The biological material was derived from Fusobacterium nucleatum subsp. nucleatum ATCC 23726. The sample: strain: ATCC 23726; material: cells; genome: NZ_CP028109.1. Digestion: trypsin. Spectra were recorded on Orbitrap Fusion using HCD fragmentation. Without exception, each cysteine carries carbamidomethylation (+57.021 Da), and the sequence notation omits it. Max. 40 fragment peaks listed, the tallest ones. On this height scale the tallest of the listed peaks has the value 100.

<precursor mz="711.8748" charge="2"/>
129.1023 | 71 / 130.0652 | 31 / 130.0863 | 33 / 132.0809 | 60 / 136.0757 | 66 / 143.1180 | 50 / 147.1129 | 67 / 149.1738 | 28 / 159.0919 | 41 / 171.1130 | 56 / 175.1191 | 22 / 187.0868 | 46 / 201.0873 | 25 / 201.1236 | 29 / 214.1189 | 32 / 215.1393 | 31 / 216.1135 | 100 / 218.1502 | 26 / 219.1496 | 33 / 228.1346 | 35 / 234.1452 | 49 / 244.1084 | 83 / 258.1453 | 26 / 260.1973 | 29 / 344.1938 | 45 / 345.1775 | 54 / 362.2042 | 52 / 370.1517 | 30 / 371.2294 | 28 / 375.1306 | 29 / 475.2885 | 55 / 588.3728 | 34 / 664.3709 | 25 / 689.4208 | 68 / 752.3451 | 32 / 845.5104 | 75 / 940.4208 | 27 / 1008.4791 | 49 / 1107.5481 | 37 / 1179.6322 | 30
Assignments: y1-H2O (129.1023); y1-NH3 (130.0863); Y immonium (136.0757); y1 (147.1129); W immonium (159.0919); int(VT) (201.1236); int(TL) (215.1393); a2 (216.1135); y2 (234.1452); b2 (244.1084); int(GVT) (258.1453); y3-H2O (344.1938); y3-NH3 (345.1775); y3 (362.2042); int(GVTL) (371.2294); y4 (475.2885); y5 (588.3728); y6 (689.4208); y8 (845.5104); y11 (1179.6322)
Candidate: GWGNYGVTLIQSK
How sure: 0.99
Lower-ranked matches: none
Modifications: none
Molecular formula: C65H99N17O19
Calculated monoisotopic mass: 1421.7303 Da
Matched intensity: 60%
Cleavages seen: 8 of 12
Source protein: ABC transporter, substrate-binding protein, family 5 (oppA1, D5RA99)
Position in protein: 77-89
Stretches of unproven order: G1-W2, G3-Y5, G6-V7